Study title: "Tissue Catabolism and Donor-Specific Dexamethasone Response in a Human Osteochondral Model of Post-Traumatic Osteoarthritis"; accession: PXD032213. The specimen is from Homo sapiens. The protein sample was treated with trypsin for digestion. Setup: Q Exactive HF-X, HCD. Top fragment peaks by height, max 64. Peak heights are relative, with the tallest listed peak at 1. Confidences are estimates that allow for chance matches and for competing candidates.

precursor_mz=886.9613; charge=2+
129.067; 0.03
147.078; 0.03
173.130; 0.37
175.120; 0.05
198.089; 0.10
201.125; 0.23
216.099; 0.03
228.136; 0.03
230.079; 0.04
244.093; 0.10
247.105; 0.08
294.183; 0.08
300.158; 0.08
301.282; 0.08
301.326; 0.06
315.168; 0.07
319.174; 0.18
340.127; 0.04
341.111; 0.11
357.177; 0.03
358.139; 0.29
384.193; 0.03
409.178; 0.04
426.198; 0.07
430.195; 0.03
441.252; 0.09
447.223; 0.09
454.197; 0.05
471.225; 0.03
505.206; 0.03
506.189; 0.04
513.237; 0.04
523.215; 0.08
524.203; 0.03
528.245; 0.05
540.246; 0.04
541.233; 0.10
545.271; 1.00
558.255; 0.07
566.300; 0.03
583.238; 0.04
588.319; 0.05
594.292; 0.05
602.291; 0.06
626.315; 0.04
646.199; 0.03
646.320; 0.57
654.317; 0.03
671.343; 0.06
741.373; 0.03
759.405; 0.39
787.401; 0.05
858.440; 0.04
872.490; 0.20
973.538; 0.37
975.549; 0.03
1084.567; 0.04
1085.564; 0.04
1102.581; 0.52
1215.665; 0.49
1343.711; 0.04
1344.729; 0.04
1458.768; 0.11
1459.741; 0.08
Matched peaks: y5 545.271; y6 646.320; y10 1102.581; y11 1215.665; y7 759.405; y9 973.538; a2 173.130; int NN(deam)Q 358.139; b2 201.125; y8 872.490; y3 319.174; b5-NH3 541.233; int N(deam)Q 244.093; b5 558.255; b3 315.168; b6 671.343; y5-NH3 528.245; y1 175.120; y10-NH3 1085.564; y10-H2O 1084.567; b5-H2O 540.246; int NN(deam) 230.079; int N(deam)Q-CO 216.099; int LNN(deam)Q 471.225; b4 430.195; int N(deam)QI 357.177; b6-NH3 654.317; int LN 228.136
Candidates: {"SLNN(deam)QIETLLTPEGSR": 0.98}
Precursor error: +7.2 ppm
Share of listed intensity explained: 73%
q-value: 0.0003
Organism: Homo sapiens
Order not fixed by the main ion series: S1-L2, P12-E13, G14-S15